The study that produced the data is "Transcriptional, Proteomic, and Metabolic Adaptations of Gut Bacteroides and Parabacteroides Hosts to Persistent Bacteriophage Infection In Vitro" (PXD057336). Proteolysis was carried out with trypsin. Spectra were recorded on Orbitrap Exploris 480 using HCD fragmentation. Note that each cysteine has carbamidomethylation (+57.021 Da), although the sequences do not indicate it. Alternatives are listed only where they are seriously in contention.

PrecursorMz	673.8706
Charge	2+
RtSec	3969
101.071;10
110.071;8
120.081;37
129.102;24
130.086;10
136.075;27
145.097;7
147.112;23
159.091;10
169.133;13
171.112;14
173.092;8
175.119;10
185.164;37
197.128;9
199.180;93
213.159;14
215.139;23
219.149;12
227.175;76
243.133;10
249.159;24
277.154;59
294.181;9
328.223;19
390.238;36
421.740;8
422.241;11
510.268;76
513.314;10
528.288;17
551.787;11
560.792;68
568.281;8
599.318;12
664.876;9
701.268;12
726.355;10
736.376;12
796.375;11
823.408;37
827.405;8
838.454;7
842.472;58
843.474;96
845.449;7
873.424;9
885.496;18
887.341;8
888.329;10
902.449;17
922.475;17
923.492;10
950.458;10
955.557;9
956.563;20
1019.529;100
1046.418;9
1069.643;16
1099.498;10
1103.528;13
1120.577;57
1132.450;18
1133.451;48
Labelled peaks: 1019.529: y9, 199.180: a2, 227.175: b2, 510.268: y9^2, 560.792: y10^2, 277.154: y2-NH3, 1120.577: y10, 823.408: y7, 120.081: imm(F), 129.102: y1-H2O, 147.112: y1, 215.139: internal IT, 328.223: b3, 922.475: y8, 169.133: internal PV-CO, 736.376: y6, 599.318: y5, 551.787: y10-H2O^2, 130.086: y1-NH3, 664.876: p-H2O^2, 294.181: y2, 197.128: internal PV, 110.071: imm(H)
First choice: IITPVSHSAFFK [highly likely]
PTMs: none; Molecular formula: C65H99N15O16; Matched intensity: 53%; Bond coverage: 8 of 11; Specificity: one end was not made by the enzyme; Residues whose order the peaks leave open: S8-F10